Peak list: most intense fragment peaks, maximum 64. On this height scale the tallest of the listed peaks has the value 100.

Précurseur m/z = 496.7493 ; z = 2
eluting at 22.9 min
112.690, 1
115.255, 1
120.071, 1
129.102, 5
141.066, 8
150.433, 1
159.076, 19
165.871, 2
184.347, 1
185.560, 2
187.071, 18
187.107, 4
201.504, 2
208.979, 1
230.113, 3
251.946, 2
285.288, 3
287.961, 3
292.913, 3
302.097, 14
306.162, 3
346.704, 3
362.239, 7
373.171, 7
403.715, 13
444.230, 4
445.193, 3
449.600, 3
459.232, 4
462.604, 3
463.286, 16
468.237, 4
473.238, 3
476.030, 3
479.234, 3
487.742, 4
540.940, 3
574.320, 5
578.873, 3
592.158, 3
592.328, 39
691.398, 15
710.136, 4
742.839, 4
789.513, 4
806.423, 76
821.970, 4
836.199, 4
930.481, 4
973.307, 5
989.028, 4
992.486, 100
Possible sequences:
* GEDVETSKK [99%]
Calculated mass: 991.4822 Da
Precursor error: +1.9 ppm
Explained intensity: 75%
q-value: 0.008
Species: Homo sapiens
Assignments:
y1-H2O	129.102
a2	159.076
b2	187.071
b3	302.097
y3	362.239
y7^2	403.715
internal-DVET	445.193
y8-H2O^2	459.232
y4	463.286
y8^2	468.237
precursor-H2O^2	487.742
y5-H2O	574.320
y5	592.328
y6	691.398
y7	806.423
precursor	992.486

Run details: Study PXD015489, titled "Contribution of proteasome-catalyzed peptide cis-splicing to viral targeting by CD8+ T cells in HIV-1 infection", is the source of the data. Sample species: Homo sapiens. Prep note: protease digestion skipped. Note that the instrument was Orbitrap Fusion Lumos.